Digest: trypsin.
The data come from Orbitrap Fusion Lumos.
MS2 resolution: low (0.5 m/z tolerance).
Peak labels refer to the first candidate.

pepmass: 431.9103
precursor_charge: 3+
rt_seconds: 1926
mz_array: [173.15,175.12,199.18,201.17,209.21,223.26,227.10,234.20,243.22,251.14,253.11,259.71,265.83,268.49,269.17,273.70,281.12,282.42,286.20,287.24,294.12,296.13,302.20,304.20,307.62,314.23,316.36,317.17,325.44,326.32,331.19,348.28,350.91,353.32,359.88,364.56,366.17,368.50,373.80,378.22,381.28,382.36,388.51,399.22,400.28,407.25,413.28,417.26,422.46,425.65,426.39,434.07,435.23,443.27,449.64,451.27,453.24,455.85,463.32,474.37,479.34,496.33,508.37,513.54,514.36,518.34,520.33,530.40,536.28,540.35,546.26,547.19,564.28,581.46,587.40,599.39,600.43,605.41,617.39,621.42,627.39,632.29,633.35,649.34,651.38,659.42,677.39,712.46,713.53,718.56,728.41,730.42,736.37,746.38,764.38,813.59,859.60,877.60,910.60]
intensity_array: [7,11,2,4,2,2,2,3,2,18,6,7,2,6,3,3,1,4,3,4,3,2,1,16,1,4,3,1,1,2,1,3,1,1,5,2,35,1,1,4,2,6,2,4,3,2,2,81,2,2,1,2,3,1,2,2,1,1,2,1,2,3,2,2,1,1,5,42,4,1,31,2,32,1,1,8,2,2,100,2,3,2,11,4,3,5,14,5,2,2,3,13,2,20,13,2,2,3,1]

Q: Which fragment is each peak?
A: 175.12: y1 | 304.20: y2 | 417.26: y3 | 530.40: y4 | 617.39: y5 | 730.42: y6 | 251.14: b2 | 366.17: b3 | 463.32: b4 | 564.28: b5 | 677.39: b6 | 764.38: b7 | 877.60: b8 | 286.20: y2-H2O | 399.22: y3-H2O | 546.26: b5-H2O | 746.38: b7-H2O | 547.19: b5-H2O 13C

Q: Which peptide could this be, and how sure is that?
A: LHDPTLSLLER (confidence 0.99)

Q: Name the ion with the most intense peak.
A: m/z 617.39 corresponds to y5, i.e. the last 5 residues (SLLER), charge 1+.